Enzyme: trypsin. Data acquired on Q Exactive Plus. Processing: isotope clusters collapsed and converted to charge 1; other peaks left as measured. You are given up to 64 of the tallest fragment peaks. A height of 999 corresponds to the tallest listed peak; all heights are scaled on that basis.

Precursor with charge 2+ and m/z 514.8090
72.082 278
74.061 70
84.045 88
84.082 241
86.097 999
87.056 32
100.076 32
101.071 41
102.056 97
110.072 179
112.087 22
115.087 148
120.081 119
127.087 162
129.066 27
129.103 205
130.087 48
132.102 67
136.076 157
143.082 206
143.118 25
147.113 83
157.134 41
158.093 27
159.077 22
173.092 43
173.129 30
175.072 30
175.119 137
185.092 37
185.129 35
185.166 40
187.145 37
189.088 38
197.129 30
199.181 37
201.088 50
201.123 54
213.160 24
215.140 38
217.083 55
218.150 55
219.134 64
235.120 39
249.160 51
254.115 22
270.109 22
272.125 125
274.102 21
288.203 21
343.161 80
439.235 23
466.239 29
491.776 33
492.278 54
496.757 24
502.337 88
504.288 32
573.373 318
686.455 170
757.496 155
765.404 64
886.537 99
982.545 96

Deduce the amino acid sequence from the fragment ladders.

Precursor record: m/z 514.8090 | charge 2+ | neutral mass 1027.603 Da.

Take water plus a proton (19.018) as the start and read the y series from the C-terminus:
y1 175.119: +156.101 = R
y2 288.203: +113.084 = L/I
y4 502.337: +214.134 = maybe L/I + T; order not shown
y5 573.373: +71.036 = A
y6 686.455: +113.082 = L/I
y7 757.496: +71.041 = A
y8 886.537: +129.041 = E
Remainder from the last y ion to MH+: 142.07 = a gap consistent with A + A

Series: b; read from: N-terminus; start: a proton (1.007):
b2 143.082: +142.075 = a gap consistent with A + A
b3 272.125: +129.043 = E
b4 343.161: +71.036 = A

Putting the steps together: [142.075 Da]EALA[214.134 Da]LR. This is not a full sequence. Any L could be I.

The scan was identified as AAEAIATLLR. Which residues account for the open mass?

AA weighs 142.074, for the gap of 142.075.
TL weighs 214.132, for the gap of 214.134.
Calculated mass 1027.603 Da; observed 1027.603 Da.

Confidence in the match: firm
Interpreted peaks: immonium T (74.061), immonium E-H2O (84.045), immonium L/I (86.097), immonium E (102.056), immonium R-NH3 (112.087), a2 (115.087), b2 (143.082), AI-CO internal (157.134), y1-NH3 (158.093), AT internal (173.092), y1 (175.119), AI internal (185.129), TL-CO internal (187.145), TL-H2O internal (197.129), AE internal (201.088), TL internal (215.140), b3-H2O (254.115), b3 (272.125), y2 (288.203), b4 (343.161), y4 (502.337), y5 (573.373), y6 (686.455), y7 (757.496), y8 (886.537)